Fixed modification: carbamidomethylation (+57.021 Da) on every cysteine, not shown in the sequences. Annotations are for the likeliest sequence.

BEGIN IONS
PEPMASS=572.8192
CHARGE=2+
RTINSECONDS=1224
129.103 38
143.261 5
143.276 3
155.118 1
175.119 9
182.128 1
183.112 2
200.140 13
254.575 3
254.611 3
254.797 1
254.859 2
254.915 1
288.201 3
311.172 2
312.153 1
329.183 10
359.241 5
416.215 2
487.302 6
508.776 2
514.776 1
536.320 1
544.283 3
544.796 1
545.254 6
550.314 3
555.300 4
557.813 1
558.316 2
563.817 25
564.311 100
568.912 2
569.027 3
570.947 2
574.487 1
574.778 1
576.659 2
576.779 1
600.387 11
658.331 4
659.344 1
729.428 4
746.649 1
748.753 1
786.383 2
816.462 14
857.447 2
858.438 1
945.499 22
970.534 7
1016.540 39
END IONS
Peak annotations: {"y1": 175.119, "y2": 288.201, "y3": 359.241, "y4": 487.302, "y5": 600.387, "y6": 729.428, "y7": 816.462, "y8": 945.499, "y9": 1016.540, "y9^2": 508.776, "b2": 200.140, "b3": 329.183, "b4": 416.215, "b5": 545.254, "b6": 658.331, "b7": 786.383, "b8": 857.447, "b9": 970.534, "b2-H2O": 182.128, "b2-NH3": 183.112, "b3-H2O": 311.172, "b3-NH3": 312.153, "prec-H2O^2": 563.817, "prec-NH3^2": 564.311}
Peptide: KAESEIQAIR
Match confidence: confident
Modifications: none
Chemical formula: C48H85N15O17
Theoretical neutral mass: 1143.6248 Da
Measured neutral mass: 1143.624 Da
Residues whose order the peaks leave open: none

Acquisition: Sample details: run type: standard. Fragmentation mode: HCD. These are synthetic peptides, not a digest.